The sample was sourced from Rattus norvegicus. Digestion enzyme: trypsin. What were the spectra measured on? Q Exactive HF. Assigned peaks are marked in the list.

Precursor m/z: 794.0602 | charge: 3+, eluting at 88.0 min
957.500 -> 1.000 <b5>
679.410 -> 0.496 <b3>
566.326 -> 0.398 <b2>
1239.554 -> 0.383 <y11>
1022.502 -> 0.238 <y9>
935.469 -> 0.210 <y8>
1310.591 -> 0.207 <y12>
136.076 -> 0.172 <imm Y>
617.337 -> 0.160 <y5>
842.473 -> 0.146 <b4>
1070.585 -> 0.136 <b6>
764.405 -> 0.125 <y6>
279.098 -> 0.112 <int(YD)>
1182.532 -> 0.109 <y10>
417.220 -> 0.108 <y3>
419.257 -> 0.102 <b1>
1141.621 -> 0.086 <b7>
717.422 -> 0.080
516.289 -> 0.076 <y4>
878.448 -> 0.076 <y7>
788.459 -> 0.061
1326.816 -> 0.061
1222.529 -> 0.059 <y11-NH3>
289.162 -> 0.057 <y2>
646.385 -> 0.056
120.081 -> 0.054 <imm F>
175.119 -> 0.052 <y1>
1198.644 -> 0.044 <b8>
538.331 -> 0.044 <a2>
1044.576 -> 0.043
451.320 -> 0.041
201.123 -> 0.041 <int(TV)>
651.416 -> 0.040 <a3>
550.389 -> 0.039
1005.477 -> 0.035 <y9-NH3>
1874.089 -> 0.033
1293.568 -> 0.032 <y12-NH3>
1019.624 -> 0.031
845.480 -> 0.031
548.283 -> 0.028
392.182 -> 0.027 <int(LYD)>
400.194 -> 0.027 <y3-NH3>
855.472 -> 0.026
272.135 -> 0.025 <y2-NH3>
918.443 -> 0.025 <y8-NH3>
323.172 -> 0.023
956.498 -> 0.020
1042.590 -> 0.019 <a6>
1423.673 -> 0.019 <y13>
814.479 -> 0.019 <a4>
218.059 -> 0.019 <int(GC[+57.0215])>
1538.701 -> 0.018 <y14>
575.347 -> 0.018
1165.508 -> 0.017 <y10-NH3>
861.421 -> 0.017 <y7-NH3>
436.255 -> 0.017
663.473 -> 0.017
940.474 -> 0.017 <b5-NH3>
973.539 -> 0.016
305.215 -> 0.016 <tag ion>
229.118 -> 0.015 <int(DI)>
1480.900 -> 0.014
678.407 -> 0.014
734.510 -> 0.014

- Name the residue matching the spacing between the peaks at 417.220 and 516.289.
  Taking the difference yields 99.069, in agreement with valine (V), residue mass 99.068.

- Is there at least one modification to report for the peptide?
  Affirmative: a TMTpro tag on the N-terminus and carbamidomethylation on C9.

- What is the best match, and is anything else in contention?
  [+304.2071]-NFLYDIAGC[+57.0215]SGNFTVQNR, probability 0.99
Likely interfering peptide: [+304.2071]-GAAAAAAGQAGTVPPGAPGAPPLPGMAIVK[+304.2071] (4+, m/z 794.45): y1 451.320, y2 550.389, b4 575.347, b5 646.385, y3 663.473, b6 717.422, y4 734.510, b7 788.459, b8 845.480, b9 973.539, y7 1019.624, b10 1044.576, y10 1326.816, y17 1874.089